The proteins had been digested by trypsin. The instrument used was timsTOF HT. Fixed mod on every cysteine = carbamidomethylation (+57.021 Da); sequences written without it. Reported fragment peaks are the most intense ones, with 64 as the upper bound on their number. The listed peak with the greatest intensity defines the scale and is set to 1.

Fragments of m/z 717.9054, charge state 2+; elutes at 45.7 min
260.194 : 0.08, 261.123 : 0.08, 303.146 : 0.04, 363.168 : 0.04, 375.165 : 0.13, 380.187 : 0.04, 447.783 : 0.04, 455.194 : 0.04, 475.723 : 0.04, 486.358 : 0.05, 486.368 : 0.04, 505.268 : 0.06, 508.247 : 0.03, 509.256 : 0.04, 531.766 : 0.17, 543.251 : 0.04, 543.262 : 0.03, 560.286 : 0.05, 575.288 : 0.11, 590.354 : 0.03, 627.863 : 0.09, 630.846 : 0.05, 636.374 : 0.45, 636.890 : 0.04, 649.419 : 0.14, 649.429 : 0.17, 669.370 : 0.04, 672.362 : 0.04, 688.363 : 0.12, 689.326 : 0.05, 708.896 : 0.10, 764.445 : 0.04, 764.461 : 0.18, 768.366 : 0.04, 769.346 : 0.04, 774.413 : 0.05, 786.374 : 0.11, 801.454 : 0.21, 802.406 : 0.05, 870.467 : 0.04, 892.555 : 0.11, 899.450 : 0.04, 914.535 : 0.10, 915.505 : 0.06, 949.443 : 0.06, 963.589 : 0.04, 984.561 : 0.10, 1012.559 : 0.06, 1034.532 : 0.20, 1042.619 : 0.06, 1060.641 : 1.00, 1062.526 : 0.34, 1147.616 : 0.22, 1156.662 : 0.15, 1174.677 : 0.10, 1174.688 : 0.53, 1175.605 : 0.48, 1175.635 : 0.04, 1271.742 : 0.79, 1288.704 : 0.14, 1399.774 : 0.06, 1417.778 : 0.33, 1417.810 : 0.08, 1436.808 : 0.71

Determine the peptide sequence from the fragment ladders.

From precursor m/z 717.9054 and charge 2+, the neutral mass comes to 1433.796 Da.

y series, reading in from the C-terminus, initial value water plus a proton (19.018):
y2 260.194: +241.176 = maybe K + L/I; order not shown
y4 486.368: +226.174 = possibly L/I + L/I
y5 649.429: +163.061 = Y
y6 764.461: +115.032 = D
y7 892.555: +128.094 = K
y8 963.589: +71.034 = A
y9 1060.641: +97.052 = P
y10 1174.688: +114.047 = N
y11 1271.742: +97.054 = P
Difference between MH+ and the last y ion: 163.06 = Y

The b series is read from the N-terminus and starts from a proton (1.007):
b2 261.123: +260.116 = maybe L/I + M(+15.99), or P + Y; order not shown
b3 375.165: +114.042 = N
b5 543.251: +168.086 = maybe A + P; order not shown
b7 786.374: +243.123 = maybe D + K, or R + S; order not shown
b8 949.443: +163.069 = Y
b9 1062.526: +113.083 = L/I
b10 1175.605: +113.079 = L/I
b11 1288.704: +113.099 = L/I
Final b -> MH+ less water: 128.09 = K

Record: peptide YPNPAKDYLIIK, matched; mass 1433.792 Da, calculated. Caveat: nothing in these steps tells L from I.

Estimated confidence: 99%
Fragment ions: 260.194 = y2 +IK | 486.368 = y4 +LI | 649.429 = y5 +Y | 764.461 = y6 +D | 892.555 = y7 +K | 963.589 = y8 +A | 1060.641 = y9 +P | 1174.688 = y10 +N | 1271.742 = y11 +P | 636.374 = y11(2+) | 261.123 = b2 +YP | 375.165 = b3 +N | 543.251 = b5 +PA | 786.374 = b7 +KD | 949.443 = b8 +Y | 1062.526 = b9 +L | 531.766 = b9(2+) | 1175.605 = b10 +I | 1288.704 = b11 +I | 1042.619 = y9-H2O | 1156.662 = y10-H2O | 627.863 = y11-NH3(2+) | 455.194 = b4-NH3 | 768.366 = b7-H2O | 769.346 = b7-NH3 | 1034.532 = a9 | 1147.616 = a10 | 708.896 = precursor-H2O(2+) | 505.268 = internal DYLI | 688.363 = internal PAKDYL